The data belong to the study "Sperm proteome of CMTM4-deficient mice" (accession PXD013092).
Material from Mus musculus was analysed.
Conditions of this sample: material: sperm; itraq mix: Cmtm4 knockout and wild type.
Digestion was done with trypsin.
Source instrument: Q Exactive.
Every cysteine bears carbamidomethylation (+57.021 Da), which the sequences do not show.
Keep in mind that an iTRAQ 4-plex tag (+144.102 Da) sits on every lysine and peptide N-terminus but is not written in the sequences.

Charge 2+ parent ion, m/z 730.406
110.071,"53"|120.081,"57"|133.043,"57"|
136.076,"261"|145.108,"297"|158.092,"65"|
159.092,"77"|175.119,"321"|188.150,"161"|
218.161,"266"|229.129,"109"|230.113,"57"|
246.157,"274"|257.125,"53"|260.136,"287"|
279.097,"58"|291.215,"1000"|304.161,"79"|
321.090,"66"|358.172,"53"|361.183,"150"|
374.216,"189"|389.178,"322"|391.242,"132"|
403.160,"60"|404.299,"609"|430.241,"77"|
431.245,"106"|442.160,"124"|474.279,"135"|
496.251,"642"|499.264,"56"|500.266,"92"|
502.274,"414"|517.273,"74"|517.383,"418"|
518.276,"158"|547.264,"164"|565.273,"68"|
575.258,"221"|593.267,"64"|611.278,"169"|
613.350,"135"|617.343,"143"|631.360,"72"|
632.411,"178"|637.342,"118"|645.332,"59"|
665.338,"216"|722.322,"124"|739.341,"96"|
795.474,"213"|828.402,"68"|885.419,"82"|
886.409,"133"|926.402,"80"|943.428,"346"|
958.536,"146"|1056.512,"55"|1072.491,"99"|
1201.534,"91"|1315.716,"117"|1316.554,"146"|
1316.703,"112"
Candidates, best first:
* TQQYYDILK: 99%
Mods: only the fixed ones | Molecular formula: C62[13C]6H106N14[15N]2O19 | Explained intensity: 52% | Bonds covered: 8 of 8 | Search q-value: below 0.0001 | Species: Mus musculus | Order taken from the database: none
Assignments:
ion	m/z
immonium Y	136.076
intact tag	145.108
a1	218.161
int QQ-CO	229.129
b1	246.157
int QQ	257.125
int YD	279.097
y1	291.215
b2	374.216
y2	404.299
int YYD	442.160
a3	474.279
b3	502.274
y3	517.383
y4	632.411
a4	637.342
b4	665.338
y5	795.474
b5	828.402
b6-NH3	926.402
b6	943.428
y6	958.536
b7	1056.512